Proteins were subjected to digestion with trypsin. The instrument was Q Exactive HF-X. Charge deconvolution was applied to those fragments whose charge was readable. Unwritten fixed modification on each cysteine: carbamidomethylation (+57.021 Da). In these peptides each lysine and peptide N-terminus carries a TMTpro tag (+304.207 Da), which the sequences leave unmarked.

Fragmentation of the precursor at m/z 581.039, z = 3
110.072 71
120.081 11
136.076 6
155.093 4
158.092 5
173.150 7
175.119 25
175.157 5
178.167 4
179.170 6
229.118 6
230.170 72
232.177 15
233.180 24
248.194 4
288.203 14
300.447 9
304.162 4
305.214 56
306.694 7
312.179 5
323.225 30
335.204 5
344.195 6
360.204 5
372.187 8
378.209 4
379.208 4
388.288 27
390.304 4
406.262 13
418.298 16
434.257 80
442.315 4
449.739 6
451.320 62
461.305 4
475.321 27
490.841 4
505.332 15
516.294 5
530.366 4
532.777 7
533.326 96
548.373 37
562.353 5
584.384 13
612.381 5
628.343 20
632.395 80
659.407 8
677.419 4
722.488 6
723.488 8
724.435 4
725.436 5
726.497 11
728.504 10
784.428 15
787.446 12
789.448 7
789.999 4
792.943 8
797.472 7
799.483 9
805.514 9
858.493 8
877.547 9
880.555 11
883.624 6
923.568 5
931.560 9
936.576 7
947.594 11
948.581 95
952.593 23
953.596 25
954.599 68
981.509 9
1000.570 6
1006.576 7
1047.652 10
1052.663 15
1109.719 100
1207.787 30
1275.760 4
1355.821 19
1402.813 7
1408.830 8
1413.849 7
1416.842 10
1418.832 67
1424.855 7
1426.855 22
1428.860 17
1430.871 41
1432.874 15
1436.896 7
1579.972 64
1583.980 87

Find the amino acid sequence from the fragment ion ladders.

Precursor m/z 581.039 at 3+ works out to 1740.095 Da neutral mass.

y ions in order from the C-terminus, measured from water plus a proton (19.018):
y1 451.320: +432.302 = K(+304.21)
y2 883.624: +432.304 = K(+304.21)
y4 1109.719: +226.095 = a gap that could be E + P
From the end of the y ladder to the whole peptide (MH+): 631.38 = a stretch of undetermined residues

From a start of one proton (1.007), the b ions read from the N-terminal end:
b1 434.257: +433.250 = E with the terminal +304.21
b2 533.326: +99.069 = V
b3 632.395: +99.069 = V
b5 858.493: +226.098 = a gap that could be E + P
MH+ - H2O - last b ion: 864.60 = tentatively K(+304.21) + K(+304.21)

Putting the steps together: EVV(226.098 Da)KK. This is not a full sequence.

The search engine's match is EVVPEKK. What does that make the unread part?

PE weighs 226.095, for the gap of 226.098.
Peptide mass: 1740.097 Da (calculated).

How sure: probable, 95%
Labelled peaks:
y1	451.32
y2	883.62
y2(2+)	442.32
y4	1109.72
b1	434.26
b2	533.33
b3	632.40
b5	858.49
a1	406.26
a2	505.33
int PEK	659.41
tag ion	305.21